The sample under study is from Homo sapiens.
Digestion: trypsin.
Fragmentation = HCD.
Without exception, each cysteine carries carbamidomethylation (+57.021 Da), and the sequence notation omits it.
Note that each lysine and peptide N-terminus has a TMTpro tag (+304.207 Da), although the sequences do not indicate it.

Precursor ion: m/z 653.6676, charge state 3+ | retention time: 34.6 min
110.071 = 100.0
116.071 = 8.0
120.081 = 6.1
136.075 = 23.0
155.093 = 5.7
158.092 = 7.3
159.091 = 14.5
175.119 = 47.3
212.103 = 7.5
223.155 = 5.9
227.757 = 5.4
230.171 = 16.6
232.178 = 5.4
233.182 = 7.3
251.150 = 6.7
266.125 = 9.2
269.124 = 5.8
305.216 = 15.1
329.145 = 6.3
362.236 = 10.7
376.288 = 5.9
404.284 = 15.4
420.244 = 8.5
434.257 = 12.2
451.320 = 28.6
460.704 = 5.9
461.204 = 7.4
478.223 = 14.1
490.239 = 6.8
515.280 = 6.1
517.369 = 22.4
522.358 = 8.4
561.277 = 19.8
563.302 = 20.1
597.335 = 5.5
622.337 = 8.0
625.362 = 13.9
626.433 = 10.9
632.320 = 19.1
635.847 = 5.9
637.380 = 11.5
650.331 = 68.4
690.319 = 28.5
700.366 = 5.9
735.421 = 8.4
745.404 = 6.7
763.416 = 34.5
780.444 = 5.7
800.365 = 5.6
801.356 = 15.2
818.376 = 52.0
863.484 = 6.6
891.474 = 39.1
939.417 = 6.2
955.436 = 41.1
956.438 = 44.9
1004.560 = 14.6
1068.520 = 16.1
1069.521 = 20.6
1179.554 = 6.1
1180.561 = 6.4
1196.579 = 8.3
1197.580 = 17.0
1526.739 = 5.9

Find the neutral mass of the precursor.
A neutral mass of 1957.981 Da follows from (m/z − 1.00728) × 3.

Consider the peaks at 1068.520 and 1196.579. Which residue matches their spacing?
Measured gap 128.059 versus residue mass 128.059: a match to glutamine (Q).

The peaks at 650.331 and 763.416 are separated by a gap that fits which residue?
The gap equals 113.085 and corresponds to leucine or isoleucine (L/I), which has a residue mass of 113.084.

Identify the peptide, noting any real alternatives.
{"EESIQLHQEAWER": "99%"}

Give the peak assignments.
immonium H = 110.071, y_1-NH3 = 158.092, immonium W = 159.091, y_1 = 175.119, int(LH-CO) = 223.155, int(LH) = 251.150, int(HQ) = 266.125, intact tag = 305.216, int(QEA) = 329.145, b_1 = 434.257, y_7^2 = 478.223, y_3 = 490.239, y_4 = 561.277, b_2 = 563.302, a_3 = 622.337, b_3-H2O = 632.320, b_3 = 650.331, y_5 = 690.319, a_4 = 735.421, b_4-H2O = 745.404, b_4 = 763.416, y_6-H2O = 800.365, y_6-NH3 = 801.356, y_6 = 818.376, a_5 = 863.484, b_5 = 891.474, y_7 = 955.436, y_7 M+1 = 956.438, b_6 = 1004.560, y_8 = 1068.520, y_8 M+1 = 1069.521, y_9-NH3 = 1179.554, y_9-NH3 M+1 = 1180.561, y_9 = 1196.579

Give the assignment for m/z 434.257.
m/z 434.257 is assigned as b_1, that is, the first residue (E), charge 1+.

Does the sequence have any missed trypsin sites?
Missed cleavages: none.

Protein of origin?
Regulator of nonsense transcripts 2 (UPF2, Q9HAU5), residues 125 to 137.